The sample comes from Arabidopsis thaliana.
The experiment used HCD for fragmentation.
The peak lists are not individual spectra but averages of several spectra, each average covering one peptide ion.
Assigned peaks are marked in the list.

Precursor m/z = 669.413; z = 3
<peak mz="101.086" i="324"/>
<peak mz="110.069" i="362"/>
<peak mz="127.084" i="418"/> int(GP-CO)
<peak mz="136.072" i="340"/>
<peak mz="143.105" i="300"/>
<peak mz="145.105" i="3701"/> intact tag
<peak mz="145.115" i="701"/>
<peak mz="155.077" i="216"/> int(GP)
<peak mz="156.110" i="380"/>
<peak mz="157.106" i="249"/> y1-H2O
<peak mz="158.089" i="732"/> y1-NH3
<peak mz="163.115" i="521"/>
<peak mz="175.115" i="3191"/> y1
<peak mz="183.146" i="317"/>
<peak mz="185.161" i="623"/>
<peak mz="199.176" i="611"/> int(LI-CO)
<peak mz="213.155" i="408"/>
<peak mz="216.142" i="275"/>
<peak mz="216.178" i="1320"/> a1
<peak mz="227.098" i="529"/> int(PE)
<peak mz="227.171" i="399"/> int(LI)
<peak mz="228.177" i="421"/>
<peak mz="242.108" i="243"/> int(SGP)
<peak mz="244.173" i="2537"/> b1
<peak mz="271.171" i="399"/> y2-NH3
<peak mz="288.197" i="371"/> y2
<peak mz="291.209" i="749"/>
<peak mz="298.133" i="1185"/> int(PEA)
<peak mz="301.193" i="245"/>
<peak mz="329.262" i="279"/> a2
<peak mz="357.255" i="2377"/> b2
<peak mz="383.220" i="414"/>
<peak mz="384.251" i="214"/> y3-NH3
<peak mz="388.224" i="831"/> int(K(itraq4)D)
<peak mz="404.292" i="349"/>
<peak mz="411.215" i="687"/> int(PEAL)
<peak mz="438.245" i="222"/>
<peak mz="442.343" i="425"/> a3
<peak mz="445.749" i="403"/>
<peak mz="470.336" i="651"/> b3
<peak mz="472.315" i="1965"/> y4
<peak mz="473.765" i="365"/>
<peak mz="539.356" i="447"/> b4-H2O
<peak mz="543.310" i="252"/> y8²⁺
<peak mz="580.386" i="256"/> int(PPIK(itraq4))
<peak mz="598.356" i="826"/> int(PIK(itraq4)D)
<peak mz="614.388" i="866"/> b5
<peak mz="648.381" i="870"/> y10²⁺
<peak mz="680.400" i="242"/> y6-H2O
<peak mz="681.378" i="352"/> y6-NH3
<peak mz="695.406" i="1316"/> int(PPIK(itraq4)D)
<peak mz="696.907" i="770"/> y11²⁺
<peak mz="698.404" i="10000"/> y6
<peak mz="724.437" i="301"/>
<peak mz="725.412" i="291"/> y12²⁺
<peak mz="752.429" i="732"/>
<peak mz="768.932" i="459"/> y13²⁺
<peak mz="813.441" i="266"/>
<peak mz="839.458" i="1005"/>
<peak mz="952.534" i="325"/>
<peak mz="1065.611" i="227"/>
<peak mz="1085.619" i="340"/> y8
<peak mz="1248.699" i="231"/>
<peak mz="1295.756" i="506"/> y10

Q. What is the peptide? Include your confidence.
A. (itraq4)-VLISGPPIK(itraq4)DPEALLR
Match probability: 0.99

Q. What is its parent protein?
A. Peptidyl-prolyl cis-trans isomerase CYP38, chloroplastic (CYP38, Q9SSA5), residues 93 to 108.